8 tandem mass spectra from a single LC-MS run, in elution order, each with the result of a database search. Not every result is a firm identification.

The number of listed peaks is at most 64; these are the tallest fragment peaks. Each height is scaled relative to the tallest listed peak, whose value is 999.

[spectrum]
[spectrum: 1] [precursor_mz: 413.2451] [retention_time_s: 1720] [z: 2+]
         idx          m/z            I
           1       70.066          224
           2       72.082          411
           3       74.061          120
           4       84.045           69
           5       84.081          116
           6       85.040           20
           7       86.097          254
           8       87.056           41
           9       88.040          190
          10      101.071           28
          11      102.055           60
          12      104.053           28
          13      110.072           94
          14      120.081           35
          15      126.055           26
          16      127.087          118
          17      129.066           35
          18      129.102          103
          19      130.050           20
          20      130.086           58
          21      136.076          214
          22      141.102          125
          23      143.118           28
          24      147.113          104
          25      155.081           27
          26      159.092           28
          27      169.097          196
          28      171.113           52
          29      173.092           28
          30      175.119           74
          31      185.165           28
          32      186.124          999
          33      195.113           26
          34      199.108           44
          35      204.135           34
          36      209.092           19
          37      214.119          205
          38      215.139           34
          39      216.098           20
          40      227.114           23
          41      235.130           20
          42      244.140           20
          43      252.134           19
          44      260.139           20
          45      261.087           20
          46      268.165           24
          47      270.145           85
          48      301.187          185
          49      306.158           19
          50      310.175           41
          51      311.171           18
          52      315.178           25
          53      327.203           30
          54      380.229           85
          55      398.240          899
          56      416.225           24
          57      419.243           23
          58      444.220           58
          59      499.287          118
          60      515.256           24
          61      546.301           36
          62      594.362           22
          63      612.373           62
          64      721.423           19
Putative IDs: {"NVLTPPGK": "high"}
Modifications: none
Precursor mass error: +0.1 ppm
Assigned peaks: 186.12 a2, 398.24 y4, 72.08 immonium V, 86.10 immonium L/I, 70.07 immonium P, 214.12 b2, 301.19 y3, 74.06 immonium T, 127.09 internal PG-CO, 499.29 y5, 84.08 immonium K-NH3, 147.11 y1, 129.10 y1-H2O, 380.23 y4-H2O, 612.37 y6, 130.09 y1-NH3, 171.11 internal TP-CO, 199.11 internal TP, 87.06 a1, 310.18 b3-NH3, 204.14 y2, 215.14 internal LT, 327.20 b3, 155.08 internal PG, 195.11 internal PP, 594.36 y6-H2O, 252.13 internal PPG

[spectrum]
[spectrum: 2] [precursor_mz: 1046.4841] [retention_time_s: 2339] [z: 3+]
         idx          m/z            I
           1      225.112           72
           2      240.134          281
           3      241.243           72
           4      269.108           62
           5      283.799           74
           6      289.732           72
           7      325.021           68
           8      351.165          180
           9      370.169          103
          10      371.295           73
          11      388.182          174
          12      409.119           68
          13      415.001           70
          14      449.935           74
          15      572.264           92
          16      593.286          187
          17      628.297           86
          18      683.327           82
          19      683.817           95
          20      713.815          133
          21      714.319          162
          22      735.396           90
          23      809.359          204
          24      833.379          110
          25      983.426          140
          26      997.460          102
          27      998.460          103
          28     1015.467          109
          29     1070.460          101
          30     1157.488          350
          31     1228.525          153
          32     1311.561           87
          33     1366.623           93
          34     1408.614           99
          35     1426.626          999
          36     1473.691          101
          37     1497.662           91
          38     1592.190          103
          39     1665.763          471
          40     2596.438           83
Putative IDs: {"TASQPSPTSSAPSTTAPAAPTASSSSSETSTER": "fairly high"}
Modifications: none
Precursor mass error: +0.8 ppm
Assigned peaks: 1426.63 y14, 1665.76 y17, 1157.49 y11, 240.13 internal APA, 809.36 y7, 593.29 y5, 388.18 b4, 714.32 y14^2 iso1, 1228.53 y12, 983.43 y9, 713.82 y14^2, 833.38 y17^2, 1015.47 b11, 370.17 b4-H2O, 998.46 b11-H2O iso1, 997.46 b11-H2O, 1070.46 y10, 1408.61 y14-H2O, 1366.62 y29-H2O^2, 572.26 b6, 1497.66 y15, 1311.56 y13-H2O

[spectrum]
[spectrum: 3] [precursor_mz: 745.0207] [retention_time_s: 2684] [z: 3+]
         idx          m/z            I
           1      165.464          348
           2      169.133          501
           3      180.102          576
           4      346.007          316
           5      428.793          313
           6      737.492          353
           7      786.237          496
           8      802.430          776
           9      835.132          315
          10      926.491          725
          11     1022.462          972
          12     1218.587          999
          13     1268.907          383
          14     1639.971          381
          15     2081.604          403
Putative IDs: {"AAAESSATQPTPVSGDSEALSEK": "low"}
Assigned peaks: 1218.59 y12, 1022.46 y10

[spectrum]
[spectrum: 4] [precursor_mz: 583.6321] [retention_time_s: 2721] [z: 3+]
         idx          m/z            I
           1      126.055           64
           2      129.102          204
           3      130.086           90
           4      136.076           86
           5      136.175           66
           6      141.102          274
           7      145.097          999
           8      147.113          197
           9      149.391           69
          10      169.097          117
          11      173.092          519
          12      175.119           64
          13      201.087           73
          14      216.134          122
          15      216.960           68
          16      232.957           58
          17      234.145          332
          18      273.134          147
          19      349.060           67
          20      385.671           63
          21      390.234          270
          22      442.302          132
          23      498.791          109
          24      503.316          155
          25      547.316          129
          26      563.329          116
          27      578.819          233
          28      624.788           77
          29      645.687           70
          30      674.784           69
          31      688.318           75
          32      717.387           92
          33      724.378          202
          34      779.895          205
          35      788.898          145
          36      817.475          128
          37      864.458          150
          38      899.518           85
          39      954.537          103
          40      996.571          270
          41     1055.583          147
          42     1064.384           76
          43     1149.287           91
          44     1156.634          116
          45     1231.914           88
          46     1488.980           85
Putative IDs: {"TAESGFTTHSQVLGVSK": "high"}
Modifications: none
Precursor mass error: +0.2 ppm
Assigned peaks: 145.10 a2, 173.09 b2, 234.15 y2, 390.23 y4, 578.82 y11^2, 779.90 y15-H2O^2, 129.10 y1-H2O, 724.38 y14^2, 147.11 y1, 503.32 y5, 1055.58 y10, 788.90 y15^2, 817.48 y8, 216.13 y2-H2O, 1156.63 y11, 954.54 y9, 130.09 y1-NH3, 201.09 internal AE

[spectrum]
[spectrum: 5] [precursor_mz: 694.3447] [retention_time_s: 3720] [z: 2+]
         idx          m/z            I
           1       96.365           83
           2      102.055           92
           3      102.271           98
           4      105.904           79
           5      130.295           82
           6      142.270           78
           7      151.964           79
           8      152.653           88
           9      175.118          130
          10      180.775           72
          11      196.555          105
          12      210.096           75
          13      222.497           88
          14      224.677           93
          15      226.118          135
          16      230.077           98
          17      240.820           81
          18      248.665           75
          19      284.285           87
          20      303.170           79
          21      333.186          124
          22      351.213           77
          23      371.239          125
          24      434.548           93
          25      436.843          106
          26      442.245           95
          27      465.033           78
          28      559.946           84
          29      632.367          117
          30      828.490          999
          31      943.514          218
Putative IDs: {"GSNDADPVSVISAR": "fairly high"}
Modifications: none
Precursor mass error: +0.7 ppm
Assigned peaks: 828.49 y8, 943.51 y9, 175.12 y1, 333.19 y3, 632.37 y6, 230.08 internal ND

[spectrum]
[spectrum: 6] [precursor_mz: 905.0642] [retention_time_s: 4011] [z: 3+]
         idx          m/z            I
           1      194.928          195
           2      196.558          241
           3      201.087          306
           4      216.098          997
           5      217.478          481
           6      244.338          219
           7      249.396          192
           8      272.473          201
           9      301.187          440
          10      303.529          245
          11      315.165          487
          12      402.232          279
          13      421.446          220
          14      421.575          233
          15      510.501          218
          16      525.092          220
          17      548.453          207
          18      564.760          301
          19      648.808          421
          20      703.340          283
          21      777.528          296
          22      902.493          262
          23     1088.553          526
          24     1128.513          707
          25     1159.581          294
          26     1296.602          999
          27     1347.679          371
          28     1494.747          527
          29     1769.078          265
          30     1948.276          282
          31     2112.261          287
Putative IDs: {"QAAEEMEVEAEEAPAPENGAEETPGK": "low"}
Assigned peaks: 1296.60 y13, 1128.51 y11, 301.19 y3, 648.81 y13^2, 564.76 y11^2, 402.23 y4
Another precursor seems to contribute: SQVFSTAADGQTQVEIK (2+, m/z 904.96): 216.10 b2, 315.17 b3, 902.49 y8, 1088.55 y10, 1347.68 y13, 1494.75 y14

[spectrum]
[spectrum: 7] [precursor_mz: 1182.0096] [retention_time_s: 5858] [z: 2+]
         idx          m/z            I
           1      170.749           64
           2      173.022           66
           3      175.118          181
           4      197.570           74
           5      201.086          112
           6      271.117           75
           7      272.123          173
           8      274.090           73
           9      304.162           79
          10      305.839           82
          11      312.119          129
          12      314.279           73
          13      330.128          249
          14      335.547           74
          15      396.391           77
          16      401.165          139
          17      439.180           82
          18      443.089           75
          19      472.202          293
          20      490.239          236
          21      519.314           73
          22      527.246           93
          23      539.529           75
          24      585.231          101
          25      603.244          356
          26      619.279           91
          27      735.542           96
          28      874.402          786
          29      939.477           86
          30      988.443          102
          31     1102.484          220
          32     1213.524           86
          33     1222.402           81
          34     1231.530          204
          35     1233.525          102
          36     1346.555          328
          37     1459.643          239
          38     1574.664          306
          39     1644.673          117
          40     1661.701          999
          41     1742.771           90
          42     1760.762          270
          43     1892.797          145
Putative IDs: {"AAEEAMVSDLDENNPGTEWER": "high"}
Modifications: none
Precursor mass error: +1.1 ppm
Assigned peaks: 1661.70 y14, 874.40 y7, 603.24 b6, 1346.56 y11, 1574.66 y13, 472.20 b5, 1760.76 y15, 330.13 internal AEE, 1459.64 y12, 490.24 y3, 1102.48 y9, 1231.53 y10, 175.12 y1, 272.12 b3, 401.17 b4, 312.12 internal AEE-H2O, 1644.67 y14-NH3, 201.09 internal AE, 988.44 y8, 585.23 b6-H2O, 619.28 y4, 1213.52 y10-H2O, 304.16 y2

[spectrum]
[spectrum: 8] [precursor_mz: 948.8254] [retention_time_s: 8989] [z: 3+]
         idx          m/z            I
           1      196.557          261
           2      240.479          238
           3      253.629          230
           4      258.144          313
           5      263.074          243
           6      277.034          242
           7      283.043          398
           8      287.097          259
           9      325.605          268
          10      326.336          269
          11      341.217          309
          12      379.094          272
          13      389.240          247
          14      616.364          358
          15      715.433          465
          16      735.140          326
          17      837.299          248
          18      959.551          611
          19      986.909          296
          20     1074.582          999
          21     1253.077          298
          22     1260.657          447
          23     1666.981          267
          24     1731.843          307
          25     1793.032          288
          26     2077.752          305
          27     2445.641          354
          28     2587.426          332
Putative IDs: {"LVQFLLSNPTNDGGQWDMLVNLIEK": "fairly high"}
Modifications: none
Precursor mass error: +0.6 ppm
Assigned peaks: 1074.58 y9, 959.55 y8, 715.43 y6, 1260.66 y10, 616.36 y5, 258.14 y2-H2O, 341.22 b3, 1731.84 y15, 287.10 internal NDG, 389.24 y3

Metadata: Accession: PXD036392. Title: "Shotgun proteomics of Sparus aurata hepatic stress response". The sample originates from Sparus aurata. Sample conditions: material: liver; trial: overcrowding; time: 54 days. Digestion enzyme: trypsin. The experiment used Q Exactive as its mass spectrometer.